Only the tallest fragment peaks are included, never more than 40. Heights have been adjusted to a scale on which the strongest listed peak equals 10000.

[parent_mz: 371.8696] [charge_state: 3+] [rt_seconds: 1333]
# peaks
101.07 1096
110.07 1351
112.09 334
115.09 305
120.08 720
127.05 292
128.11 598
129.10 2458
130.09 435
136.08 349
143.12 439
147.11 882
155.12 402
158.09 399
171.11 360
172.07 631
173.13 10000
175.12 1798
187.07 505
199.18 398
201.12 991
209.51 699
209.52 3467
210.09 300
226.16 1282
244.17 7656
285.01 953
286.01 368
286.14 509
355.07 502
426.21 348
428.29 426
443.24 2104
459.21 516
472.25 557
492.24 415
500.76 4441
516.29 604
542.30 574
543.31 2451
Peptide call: IGNMRVPGNR
How sure: firm, 99%
Other possibilities: none
Modified residues: none
Molecular formula: C45H80N18O13S
Matched intensity: 23%
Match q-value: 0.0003
Protein match: Death-associated protein 1 (A0A1I8HH18)
Residues: 17-26
Protein's organism: Macrostomum lignano
Peak labels:
y1 175.12
y4 443.24
y5 542.30
y8(2+) 472.25
y9(2+) 500.76
b2 171.11
y1-NH3 158.09
y4-NH3 426.21
y9-NH3(2+) 492.24
a2 143.12
int GNMR 459.21
imm R-NH3 112.09

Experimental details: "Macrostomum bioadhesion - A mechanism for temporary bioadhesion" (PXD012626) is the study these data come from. This one is from Macrostomum lignano. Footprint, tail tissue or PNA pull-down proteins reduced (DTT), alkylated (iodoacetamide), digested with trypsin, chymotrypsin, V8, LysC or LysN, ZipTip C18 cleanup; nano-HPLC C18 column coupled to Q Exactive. Recorded for this sample: strain: DV1. For digestion, trypsin was used. For these measurements the instrument was Q Exactive and fragmentation was done by HCD.